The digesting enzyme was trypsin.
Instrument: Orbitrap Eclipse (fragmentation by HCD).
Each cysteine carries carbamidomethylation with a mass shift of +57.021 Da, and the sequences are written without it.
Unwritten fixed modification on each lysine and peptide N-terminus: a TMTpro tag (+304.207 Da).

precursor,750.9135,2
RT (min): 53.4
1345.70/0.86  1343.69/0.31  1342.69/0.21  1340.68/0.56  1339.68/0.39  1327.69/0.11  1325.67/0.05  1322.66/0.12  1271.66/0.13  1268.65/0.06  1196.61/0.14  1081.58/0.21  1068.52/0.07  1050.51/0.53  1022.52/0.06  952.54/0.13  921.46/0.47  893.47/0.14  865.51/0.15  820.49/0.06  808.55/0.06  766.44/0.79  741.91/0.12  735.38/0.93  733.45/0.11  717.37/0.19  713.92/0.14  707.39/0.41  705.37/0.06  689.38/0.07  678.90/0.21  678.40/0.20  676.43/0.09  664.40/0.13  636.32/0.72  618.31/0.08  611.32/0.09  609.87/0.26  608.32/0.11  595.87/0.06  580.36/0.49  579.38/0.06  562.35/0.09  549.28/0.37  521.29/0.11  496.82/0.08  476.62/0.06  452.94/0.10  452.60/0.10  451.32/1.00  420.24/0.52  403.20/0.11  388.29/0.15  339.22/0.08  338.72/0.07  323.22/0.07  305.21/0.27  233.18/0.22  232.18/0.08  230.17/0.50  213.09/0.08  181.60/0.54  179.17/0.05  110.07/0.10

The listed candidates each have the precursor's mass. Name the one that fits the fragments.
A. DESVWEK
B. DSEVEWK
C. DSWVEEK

A. Count the b and y ions that match: 12 for A, 8 for B and 6 for C.

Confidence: 0.99
Explained peaks:
451.32  y1
735.38  b4
766.44  y3
636.32  b3
1050.51  b6
420.24  b1
580.36  y2
921.46  b5
707.39  a4
549.28  b2
305.21  intact tag
1081.58  y6
717.37  b4-H2O
865.51  y4
893.47  a5
952.54  y5
741.91  precursor-H2O^2
608.32  a3
521.29  a2
562.35  y2-H2O
618.31  b3-H2O
1022.52  a6